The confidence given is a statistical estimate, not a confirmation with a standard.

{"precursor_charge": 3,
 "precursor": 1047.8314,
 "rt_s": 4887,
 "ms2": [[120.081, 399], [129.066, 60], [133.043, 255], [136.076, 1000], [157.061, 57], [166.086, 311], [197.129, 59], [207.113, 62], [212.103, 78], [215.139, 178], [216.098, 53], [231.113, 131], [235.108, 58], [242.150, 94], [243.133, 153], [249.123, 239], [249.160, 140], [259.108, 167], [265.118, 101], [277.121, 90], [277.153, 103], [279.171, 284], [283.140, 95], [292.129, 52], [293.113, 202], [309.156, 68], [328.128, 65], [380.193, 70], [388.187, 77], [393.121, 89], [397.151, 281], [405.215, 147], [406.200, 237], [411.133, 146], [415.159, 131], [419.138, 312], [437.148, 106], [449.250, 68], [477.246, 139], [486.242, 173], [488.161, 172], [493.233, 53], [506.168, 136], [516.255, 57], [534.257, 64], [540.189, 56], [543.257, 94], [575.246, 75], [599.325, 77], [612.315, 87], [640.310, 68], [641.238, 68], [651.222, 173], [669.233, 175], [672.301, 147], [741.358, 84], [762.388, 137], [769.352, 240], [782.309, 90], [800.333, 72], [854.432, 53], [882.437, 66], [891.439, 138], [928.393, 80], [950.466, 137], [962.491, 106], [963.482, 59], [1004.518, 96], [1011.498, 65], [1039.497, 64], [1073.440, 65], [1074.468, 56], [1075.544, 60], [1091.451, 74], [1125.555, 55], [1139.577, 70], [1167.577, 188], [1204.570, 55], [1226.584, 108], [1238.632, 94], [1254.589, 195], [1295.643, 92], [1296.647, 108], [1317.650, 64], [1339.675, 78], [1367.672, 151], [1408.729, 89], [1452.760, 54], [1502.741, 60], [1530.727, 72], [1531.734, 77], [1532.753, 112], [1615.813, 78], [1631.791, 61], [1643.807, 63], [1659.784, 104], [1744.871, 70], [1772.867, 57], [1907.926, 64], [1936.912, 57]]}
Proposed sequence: EFC(cam)SYLQYLEYLSQNRPPPNAYELF
Assignment confidence: probable, 90%
Lower-ranked matches: -
Mods: carbamidomethylation on C3
Precursor error: +4.3 ppm
Matched intensity: 49%
Bonds covered: 10 of 24
Species: Homo sapiens
Measured neutral mass: 3140.472 Da
Peptide ends: one end was not made by the enzyme
Order taken from the database: E1-F2, S4-L6, L9-L12, S13-Q14, N15-P17, P18-E23
Assigned peaks: y1 = 166.086, y2 = 279.171, y8 = 950.466, y11 = 1317.650, y13 = 1532.753, b2 = 277.121, b3 = 437.148, b6 = 800.333, b7 = 928.393, b8 = 1091.451, b2-18 = 259.108, b3-18 = 419.138, b4-18 = 506.168, b5-18 = 669.233, b6-18 = 782.309, b8-18 = 1073.440, a2 = 249.123, internal PNA = 283.140, internal PPN = 309.156, internal PPNA = 380.193, internal YLE-18 = 388.187, internal C(cam)SY-18 = 393.121, internal YLQ = 405.215, internal YLE = 406.200, internal C(cam)SY = 411.133, internal PPPNA = 477.246, internal SQNR = 486.242, internal EYLS = 493.233, internal QYLE = 534.257, internal PPNAY = 543.257, internal PNAYE = 575.246, internal PPPNAY = 640.310, internal PPNAYE = 672.301, imm F = 120.081, imm C(cam) = 133.043, imm Y = 136.076

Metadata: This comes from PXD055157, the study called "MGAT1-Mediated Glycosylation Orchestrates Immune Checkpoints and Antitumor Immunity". Sample source (organism): Homo sapiens. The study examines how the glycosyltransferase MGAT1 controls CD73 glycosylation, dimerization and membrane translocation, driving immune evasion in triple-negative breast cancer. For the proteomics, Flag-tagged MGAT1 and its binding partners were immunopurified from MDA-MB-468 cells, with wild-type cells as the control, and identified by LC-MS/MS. Digestion enzyme: trypsin. Instrument: Q Exactive Plus, HCD.